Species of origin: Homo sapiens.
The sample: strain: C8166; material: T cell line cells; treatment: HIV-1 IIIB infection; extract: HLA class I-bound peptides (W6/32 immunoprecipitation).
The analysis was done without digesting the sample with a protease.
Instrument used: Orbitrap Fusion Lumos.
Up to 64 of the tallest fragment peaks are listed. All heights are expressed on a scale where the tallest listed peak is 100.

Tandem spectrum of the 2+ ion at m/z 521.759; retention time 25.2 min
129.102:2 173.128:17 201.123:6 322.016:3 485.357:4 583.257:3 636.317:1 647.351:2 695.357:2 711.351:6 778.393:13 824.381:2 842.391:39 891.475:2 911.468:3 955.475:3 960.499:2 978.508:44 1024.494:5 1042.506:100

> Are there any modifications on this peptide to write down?
Yes, specifically oxidation on M7.

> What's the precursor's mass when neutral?
(m/z − 1.00728) × 2 = 1041.503 Da.

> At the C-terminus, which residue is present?
It is methionine (M).

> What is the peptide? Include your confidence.
- SIMKKTM(ox)GM, probability 0.85
- SIMKKTMGM(ox), probability 0.10
The peaks do not settle the modification site.

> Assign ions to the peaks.
parent: 1042.506
y7: 842.391
a2: 173.128
y7-CH4SO: 778.393
y6: 711.351
b2: 201.123
y5: 583.257
y8: 955.475
y8-CH4SO: 891.475
y7-H2O: 824.381
y6-CH4SO: 647.351

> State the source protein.
Deubiquitinating protein VCPIP1 (VCPIP1, Q96JH7), residues 926 to 934.